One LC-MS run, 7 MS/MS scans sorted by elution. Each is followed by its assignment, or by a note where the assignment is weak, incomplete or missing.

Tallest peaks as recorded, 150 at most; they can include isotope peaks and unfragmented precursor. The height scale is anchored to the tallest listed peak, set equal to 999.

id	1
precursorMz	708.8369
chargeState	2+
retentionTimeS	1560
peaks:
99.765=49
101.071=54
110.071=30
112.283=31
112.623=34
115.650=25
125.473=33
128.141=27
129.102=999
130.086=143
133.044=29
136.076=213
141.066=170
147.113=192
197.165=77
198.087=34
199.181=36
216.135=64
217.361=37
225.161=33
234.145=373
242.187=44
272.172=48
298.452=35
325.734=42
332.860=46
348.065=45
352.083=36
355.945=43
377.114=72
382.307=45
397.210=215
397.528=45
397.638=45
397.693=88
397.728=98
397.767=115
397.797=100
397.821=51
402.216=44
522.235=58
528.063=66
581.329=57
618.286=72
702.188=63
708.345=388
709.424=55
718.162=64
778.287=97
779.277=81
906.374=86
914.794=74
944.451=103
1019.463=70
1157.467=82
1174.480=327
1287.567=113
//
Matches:
#1 KIC[Carbamidomethyl]TDC[Carbamidomethyl]QIYSK as its M+1 isotope, very strong, 99%
Calculated mass: 1414.6585 Da; Intensity explained: 56%; Neutral mass: 1415.659 Da (M+1 peak)
Assigned peaks:
- y1, 147.113
- y2, 234.145
- y3, 397.210
- y9, 1174.480
- y10, 1287.567
- b2, 242.187
- b3, 402.216
- b5, 618.286
- b7, 906.374
- b8, 1019.463
- y1-H2O, 129.102
- y1-NH3, 130.086
- y2-H2O, 216.135
- y9-NH3, 1157.467
- b2-NH3, 225.161
- int C[Carbamidomethyl]TD, 377.114
- imm Q, 101.071
- imm C(cam), 133.044
- imm Y, 136.076

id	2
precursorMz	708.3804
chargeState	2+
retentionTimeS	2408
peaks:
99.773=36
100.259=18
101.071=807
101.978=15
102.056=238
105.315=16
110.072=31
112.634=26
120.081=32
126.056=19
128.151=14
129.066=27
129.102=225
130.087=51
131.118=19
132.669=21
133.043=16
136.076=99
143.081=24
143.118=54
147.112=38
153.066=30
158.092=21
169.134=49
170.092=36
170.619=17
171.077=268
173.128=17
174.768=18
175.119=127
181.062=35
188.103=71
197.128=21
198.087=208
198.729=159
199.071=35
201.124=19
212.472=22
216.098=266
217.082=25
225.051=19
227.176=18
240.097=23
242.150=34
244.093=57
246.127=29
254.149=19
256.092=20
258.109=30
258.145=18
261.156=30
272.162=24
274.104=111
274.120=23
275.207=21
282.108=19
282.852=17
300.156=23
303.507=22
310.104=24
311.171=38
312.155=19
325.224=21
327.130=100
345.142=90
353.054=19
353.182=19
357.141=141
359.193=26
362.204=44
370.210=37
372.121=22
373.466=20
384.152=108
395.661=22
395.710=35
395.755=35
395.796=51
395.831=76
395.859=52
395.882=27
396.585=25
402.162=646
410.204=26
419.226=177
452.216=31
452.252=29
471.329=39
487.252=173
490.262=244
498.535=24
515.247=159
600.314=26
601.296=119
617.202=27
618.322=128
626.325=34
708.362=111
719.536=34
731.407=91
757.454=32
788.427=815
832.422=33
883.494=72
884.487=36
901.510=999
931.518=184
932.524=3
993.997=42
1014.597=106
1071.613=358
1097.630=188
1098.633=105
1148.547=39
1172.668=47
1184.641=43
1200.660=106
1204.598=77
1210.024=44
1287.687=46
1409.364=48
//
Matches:
#1 [Carbamidomethyl]-ASEGIIGLQAGTNK, strong, 90%
Calculated mass: 1414.7416 Da; Error: +3.3 ppm; Intensity explained: 66%; Neutral mass: 1414.746 Da
Assigned peaks:
- y1, 147.112
- y2, 261.156
- y3, 362.204
- y4, 419.226
- y5, 490.262
- y6, 618.322
- y7, 731.407
- y8, 788.427
- y9, 901.510
- y10, 1014.597
- y11, 1071.613
- y12, 1200.660
- y13, 1287.687
- b1, 129.066
- b2, 216.098
- b3, 345.142
- b4, 402.162
- b5, 515.247
- y1-H2O, 129.102
- y1-NH3, 130.087
- y6-H2O, 600.314
- y6-NH3, 601.296
- y9-H2O, 883.494
- b2-H2O, 198.087
- b3-H2O, 327.130
- b4-H2O, 384.152
- a1, 101.071
- a2, 188.103
- a5, 487.252
- int SE-H2O, 199.071
- int SE, 217.082
- int II, 227.176
- int LQ, 242.150
- int SEG-H2O, 256.092
- int SEG, 274.104
- int EGI, 300.156
- int GLQA, 370.210
- imm E, 102.056

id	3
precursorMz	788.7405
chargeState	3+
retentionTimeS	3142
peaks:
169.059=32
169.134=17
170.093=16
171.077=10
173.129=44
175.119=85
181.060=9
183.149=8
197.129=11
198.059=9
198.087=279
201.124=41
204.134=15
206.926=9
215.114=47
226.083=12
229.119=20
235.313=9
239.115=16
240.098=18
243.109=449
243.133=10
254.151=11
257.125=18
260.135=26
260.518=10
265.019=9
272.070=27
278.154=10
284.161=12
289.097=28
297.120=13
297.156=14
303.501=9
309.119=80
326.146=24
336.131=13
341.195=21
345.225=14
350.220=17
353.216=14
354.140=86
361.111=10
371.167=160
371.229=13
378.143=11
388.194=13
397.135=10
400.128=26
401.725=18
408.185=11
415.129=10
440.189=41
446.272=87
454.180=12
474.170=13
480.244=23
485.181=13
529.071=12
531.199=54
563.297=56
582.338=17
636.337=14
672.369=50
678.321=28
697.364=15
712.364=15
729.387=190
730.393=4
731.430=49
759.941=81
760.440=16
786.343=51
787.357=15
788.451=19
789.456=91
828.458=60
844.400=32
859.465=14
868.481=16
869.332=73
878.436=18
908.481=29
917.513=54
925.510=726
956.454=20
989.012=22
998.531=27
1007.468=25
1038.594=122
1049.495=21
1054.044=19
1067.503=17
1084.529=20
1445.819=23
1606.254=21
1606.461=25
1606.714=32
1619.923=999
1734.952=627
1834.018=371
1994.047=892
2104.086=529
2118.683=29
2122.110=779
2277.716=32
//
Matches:
#1 [Carbamidomethyl]-GQQC[Carbamidomethyl]VDTGGPIRIPVGPETLGR, moderate, 70%
Neutral mass: 2363.200 Da
Assigned peaks:
- y1, 175.119
- y3, 345.225
- y4, 446.272
- y6, 672.369
- y7, 729.387
- y8, 828.458
- y9, 925.510
- y10, 1038.594
- y14^2, 731.430
- y15^2, 759.941
- y16, 1619.923
- y17, 1734.952
- y18, 1834.018
- y18^2, 917.513
- y19, 1994.047
- y20, 2122.110
- b2, 243.109
- b3, 371.167
- b4, 531.199
- y7-NH3, 712.364
- y9-NH3, 908.481
- y17-NH3^2, 859.465
- y19-NH3^2, 989.012
- y20-H2O, 2104.086
- b2-NH3, 226.083
- b3-NH3, 354.140
- a2, 215.114
- int PV-CO, 169.134
- int PV, 197.129
- int PVG, 254.151
- int QQ, 257.125
- int QC[Carbamidomethyl], 289.097
- int PVGPE, 480.244
- y7 isotope, 730.393
- y15^2 isotope, 760.440

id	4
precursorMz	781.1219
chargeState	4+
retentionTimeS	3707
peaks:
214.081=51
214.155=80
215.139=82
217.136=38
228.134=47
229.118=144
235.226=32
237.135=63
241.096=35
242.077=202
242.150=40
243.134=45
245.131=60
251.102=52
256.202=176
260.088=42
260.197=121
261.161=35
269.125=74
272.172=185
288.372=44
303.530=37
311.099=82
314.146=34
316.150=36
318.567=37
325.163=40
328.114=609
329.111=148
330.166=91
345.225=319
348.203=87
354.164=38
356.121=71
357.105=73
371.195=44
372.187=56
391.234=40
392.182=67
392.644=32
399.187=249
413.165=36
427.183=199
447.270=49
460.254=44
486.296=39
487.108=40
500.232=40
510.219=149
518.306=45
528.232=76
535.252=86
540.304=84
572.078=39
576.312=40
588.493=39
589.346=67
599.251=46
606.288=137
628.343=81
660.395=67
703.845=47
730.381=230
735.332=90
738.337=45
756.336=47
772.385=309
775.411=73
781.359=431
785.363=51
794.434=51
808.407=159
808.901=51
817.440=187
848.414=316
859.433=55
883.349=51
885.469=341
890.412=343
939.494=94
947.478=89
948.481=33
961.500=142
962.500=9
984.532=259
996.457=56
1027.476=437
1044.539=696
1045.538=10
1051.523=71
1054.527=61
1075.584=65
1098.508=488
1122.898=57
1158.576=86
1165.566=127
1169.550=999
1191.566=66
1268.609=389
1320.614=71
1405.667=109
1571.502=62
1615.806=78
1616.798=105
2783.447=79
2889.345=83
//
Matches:
#1 N[Deamidated]GSNPDDVTIDYLTPLHVAAHC[Carbamidomethyl]GNVDVAR, strong, 85%
Calculated mass: 3120.4571 Da; Error: +0.5 ppm; Intensity explained: 43%; Neutral mass: 3120.458 Da
Assigned peaks:
- y3, 345.225
- y4, 460.254
- y7, 730.381
- y8, 890.412
- y9, 1027.476
- y10, 1098.508
- y11, 1169.550
- y12, 1268.609
- y13, 1405.667
- y15, 1615.806
- y15^2, 808.407
- y19^2, 1054.527
- b3, 260.088
- b3-H2O, 242.077
- b4-H2O, 356.121
- b4-NH3, 357.105
- b9-H2O, 883.349
- int VAA, 242.150
- int DVT, 316.150
- int PDD, 328.114
- int TID, 330.166
- int PLH, 348.203
- int IDY, 392.182
- int PDDV, 427.183
- int PLHV, 447.270
- int PLHVA, 518.306
- int PDDVT, 528.232
- int PLHVAA, 589.346
- y15 isotope, 1616.798

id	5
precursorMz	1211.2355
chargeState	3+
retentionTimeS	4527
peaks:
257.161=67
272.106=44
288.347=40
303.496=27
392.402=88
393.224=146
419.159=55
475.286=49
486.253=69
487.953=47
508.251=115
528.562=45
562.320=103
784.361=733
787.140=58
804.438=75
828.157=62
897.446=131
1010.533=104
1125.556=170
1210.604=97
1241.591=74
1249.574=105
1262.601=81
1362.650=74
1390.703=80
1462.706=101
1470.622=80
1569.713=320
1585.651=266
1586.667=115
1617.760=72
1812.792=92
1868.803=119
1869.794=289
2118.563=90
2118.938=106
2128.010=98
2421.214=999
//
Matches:
#1 LDDGINDNKTYLVSNVGGGIDDDDDLIFEDFAR as its M+1 isotope, strong, 85%
Calculated mass: 3629.6645 Da; Intensity explained: 44%; Neutral mass: 3630.685 Da (M+1 peak)
Assigned peaks:
- y3, 393.224
- y4, 508.251
- y6, 784.361
- y7, 897.446
- y8, 1010.533
- y9, 1125.556
- y12, 1470.622
- y13, 1585.651
- y16, 1812.792
- y17, 1869.794
- b11, 1249.574
- b12, 1362.650
- y13 isotope, 1586.667

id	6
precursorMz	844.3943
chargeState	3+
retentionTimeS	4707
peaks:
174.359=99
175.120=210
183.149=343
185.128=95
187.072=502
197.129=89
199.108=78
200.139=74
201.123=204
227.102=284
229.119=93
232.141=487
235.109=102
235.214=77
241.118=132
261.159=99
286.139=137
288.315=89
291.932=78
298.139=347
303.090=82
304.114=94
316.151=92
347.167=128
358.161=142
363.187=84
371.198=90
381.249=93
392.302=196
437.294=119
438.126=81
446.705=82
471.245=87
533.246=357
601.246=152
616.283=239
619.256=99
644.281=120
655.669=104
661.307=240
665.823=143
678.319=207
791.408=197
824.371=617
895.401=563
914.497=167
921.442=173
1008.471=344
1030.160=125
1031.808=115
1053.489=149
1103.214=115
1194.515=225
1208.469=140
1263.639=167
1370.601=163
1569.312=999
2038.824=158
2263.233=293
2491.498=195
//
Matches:
#1 SLDSTDVFILDMGNQAYQWN[Deamidated]GR, strong, 90%
Calculated mass: 2530.1435 Da; Error: +7.0 ppm; Intensity explained: 32%; Neutral mass: 2530.161 Da
Assigned peaks:
- y1, 175.120
- y2, 232.141
- y3, 347.167
- y4, 533.246
- y5, 661.307
- y6, 824.371
- y7, 895.401
- b2, 201.123
- b3, 316.151
- b6, 619.256
- y5-NH3, 644.281
- b3-H2O, 298.139
- b6-H2O, 601.246
- int DST, 304.114

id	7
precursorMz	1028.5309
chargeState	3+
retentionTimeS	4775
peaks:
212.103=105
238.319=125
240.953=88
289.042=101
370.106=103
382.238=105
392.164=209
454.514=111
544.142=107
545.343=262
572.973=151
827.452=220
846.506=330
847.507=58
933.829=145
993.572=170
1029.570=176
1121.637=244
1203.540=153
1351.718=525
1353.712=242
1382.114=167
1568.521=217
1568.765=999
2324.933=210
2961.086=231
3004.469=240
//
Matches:
#1 SNSGKVDEITDGISQSLTEQFTTVASIVR as its M+1 isotope, weak, 60%
Neutral mass: 3082.571 Da (M+1 peak)
Assigned peaks:
- y5, 545.343
- y8, 846.506
- y9, 993.572
- y10, 1121.637
- y12, 1351.718
- b12, 1203.540
- y8 isotope, 847.507

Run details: Biological source: Schistosoma mansoni. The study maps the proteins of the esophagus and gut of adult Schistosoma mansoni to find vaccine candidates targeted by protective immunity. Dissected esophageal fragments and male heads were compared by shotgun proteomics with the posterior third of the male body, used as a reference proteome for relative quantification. Protease used: trypsin.